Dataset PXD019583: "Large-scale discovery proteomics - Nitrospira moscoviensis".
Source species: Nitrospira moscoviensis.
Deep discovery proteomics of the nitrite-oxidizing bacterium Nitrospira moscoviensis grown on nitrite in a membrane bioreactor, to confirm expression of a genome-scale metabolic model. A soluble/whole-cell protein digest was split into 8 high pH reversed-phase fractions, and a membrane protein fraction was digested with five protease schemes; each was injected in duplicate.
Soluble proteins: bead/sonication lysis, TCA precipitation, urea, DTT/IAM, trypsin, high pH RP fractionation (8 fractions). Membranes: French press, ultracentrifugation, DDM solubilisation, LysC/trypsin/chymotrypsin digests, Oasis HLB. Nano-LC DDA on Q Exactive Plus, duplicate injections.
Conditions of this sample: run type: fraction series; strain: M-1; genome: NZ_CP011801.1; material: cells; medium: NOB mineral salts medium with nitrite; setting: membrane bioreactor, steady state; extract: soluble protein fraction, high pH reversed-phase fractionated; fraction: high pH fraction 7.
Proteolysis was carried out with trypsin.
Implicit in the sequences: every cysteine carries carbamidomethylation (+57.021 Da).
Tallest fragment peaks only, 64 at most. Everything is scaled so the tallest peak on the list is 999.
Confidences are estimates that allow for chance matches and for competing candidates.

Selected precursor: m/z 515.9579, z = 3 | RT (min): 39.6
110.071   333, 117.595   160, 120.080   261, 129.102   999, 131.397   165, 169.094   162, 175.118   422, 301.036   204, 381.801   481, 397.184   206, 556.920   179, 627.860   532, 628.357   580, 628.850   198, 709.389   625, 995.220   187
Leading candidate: KYGGFIPGIRPGQR [tentative]
Neutral mass: 1544.852 Da
Annotated peaks: 120.080: F immonium; 175.118: y1; 627.860: y12²⁺; 628.357: y12²⁺ iso1; 709.389: y13²⁺